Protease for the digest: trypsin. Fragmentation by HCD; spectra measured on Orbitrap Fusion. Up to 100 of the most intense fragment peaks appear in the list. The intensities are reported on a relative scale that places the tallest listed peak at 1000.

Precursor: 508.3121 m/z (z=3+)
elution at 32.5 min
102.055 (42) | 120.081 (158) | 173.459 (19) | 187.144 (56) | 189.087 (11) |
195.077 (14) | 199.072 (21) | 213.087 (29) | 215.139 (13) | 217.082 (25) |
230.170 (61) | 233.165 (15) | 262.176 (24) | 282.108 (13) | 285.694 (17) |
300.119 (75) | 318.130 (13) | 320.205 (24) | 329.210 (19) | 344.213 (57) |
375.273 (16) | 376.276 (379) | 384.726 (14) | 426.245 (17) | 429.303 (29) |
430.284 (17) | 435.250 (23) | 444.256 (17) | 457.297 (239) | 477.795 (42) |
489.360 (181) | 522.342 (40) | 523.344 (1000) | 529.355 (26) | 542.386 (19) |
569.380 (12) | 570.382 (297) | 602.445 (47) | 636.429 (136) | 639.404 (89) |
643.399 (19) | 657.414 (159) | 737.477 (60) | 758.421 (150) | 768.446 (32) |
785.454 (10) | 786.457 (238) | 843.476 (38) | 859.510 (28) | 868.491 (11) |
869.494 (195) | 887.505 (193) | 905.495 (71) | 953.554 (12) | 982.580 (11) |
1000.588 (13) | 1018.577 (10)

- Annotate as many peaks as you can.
  102.055 immonium E, 120.081 immonium F, 187.144 internal-TI-CO, 189.087 internal-SE-CO, 199.072 internal-SE-H2O, 215.139 internal-TI, 217.082 internal-SE, 230.170 tag ion, 262.176 y2^2, 300.119 internal-SET-H2O, 318.130 internal-SET, 344.213 b1, 376.276 y1, 429.303 a2, 457.297 b2, 523.344 y2, 542.386 a3, 570.382 b3, 636.429 y3, 639.404 b4-H2O, 657.414 b4, 737.477 y4, 768.446 b5-H2O, 786.457 b5, 859.510 a6, 869.494 b6-H2O, 887.505 b6, 953.554 y6, 982.580 b7-H2O, 1000.588 b7

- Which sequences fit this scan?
  (tmt)-NLLSETIFK(tmt)
Assignment confidence: 0.99